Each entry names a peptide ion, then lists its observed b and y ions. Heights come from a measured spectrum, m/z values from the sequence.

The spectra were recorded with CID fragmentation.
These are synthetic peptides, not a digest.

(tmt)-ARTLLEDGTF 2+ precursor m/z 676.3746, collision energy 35
392.766 20 b5++
457.308 110 b2
514.801 999 b7++
543.311 60 b8++
593.835 180 b9++
784.524 20 b5
913.567 30 b6
1028.594 20 b7
1085.615 20 b8
1186.663 10 b9

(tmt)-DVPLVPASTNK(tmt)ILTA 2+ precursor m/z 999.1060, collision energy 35
345.197 210 b1
417.271 10 y4
444.266 290 b2
541.318 60 b3
622.874 20 y10++
654.402 340 b4
753.471 549 b5
774.529 20 y5
777.477 20 y13++
790.974 110 b11++
827.011 10 y14++
847.516 260 b12++
850.524 10 b6
888.572 40 y6
904.058 340 b13++
921.561 30 b7
954.582 240 b14++
989.619 20 y7
1076.651 50 y8
1147.688 20 y9
1244.741 999 y10
1343.810 80 y11
1456.894 20 y12
1553.946 340 y13
1653.015 40 y14

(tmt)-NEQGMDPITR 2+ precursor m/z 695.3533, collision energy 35
344.213 20 b1
473.256 50 b2
486.303 949 y4
601.330 30 y5
658.336 20 b4
789.392 40 y7
904.403 999 b6
917.451 20 y8
1046.494 10 y9
1114.540 10 b8

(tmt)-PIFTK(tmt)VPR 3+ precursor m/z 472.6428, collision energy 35
175.119 100 y1
186.124 20 y3++
272.172 120 y2
364.753 40 y4++
371.240 40 y3
415.276 60 y5++
440.307 190 b2
488.811 200 y6++
523.344 799 b5++
545.353 70 y7++
572.878 999 b6++
587.375 70 b3
621.405 280 b7++
688.423 30 b4
728.498 20 y4
829.546 40 y5
976.614 40 y6
1089.698 20 y7

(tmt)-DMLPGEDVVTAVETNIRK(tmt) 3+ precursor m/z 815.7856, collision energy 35
323.234 10 y3++
345.197 210 b1
376.276 110 y1
430.779 80 y5++
476.238 290 b2
495.301 20 y6++
532.377 20 y2
544.835 50 y7++
580.353 20 y8++
589.322 480 b3
630.877 40 y9++
645.461 30 y3
680.411 60 y10++
686.374 30 b4
729.946 300 y11++
743.396 70 b5
759.504 60 y4
787.459 70 y12++
851.980 30 y13++
860.552 80 y5
872.439 60 b6
880.491 50 y14++
929.018 999 y15++
985.560 140 y16++
987.465 240 b7
989.594 170 y6
1035.541 80 b17++
1051.080 120 y17++
1086.534 80 b8
1088.662 110 y7
1159.700 80 y8
1185.602 30 b9
1260.747 90 y9
1286.650 10 b10
1357.687 10 b11
1359.816 40 y10
1456.755 10 b12
1458.884 20 y11
1702.954 10 y13

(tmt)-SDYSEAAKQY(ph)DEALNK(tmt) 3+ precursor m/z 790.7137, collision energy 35
302.205 20 y3++
317.202 30 b1
337.724 40 y4++
376.276 460 y1
402.245 20 y5++
432.229 60 b2
459.758 20 y6++
490.319 999 y2
541.272 180 b8++
581.273 40 y7++
595.292 40 b3
603.403 679 y3
605.301 200 b9++
645.302 170 y8++
674.440 420 y4
682.325 100 b4
709.350 310 y9++
726.816 290 b10++
744.868 110 y10++
780.387 340 y11++
803.482 210 y5
811.367 70 b5
844.908 160 y12++
848.851 609 b12++
882.404 80 b6
884.369 839 b13++
918.509 350 y6
940.911 739 b14++
969.956 50 y14++
997.933 120 b15++
1027.469 30 y15++
1081.536 220 b8
1161.539 130 y7
1209.595 70 b9
1289.598 50 y8
1452.625 20 b10

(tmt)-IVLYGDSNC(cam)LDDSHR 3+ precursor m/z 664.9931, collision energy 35
257.622 40 y4++
312.178 70 y2
315.136 40 y5++
343.254 80 b1
371.678 30 y6++
399.210 330 y3
442.323 270 b2
451.693 150 y7++
508.714 80 y8++
514.237 410 y4
552.230 360 y9++
555.407 829 b3
609.744 120 y10++
629.264 999 y5
638.255 170 y11++
718.470 549 b4
719.786 230 y12++
742.348 639 y6
775.492 240 b5
776.328 110 y13++
825.862 50 y14++
890.518 669 b6
902.378 360 y7
909.930 170 b14++
977.551 200 b7
1016.421 130 y8
1091.593 140 b8
1103.453 40 y9
1218.480 20 y10
1251.624 60 b9
1275.502 30 y11
1364.708 10 b10
1479.735 20 b11
1681.794 10 b13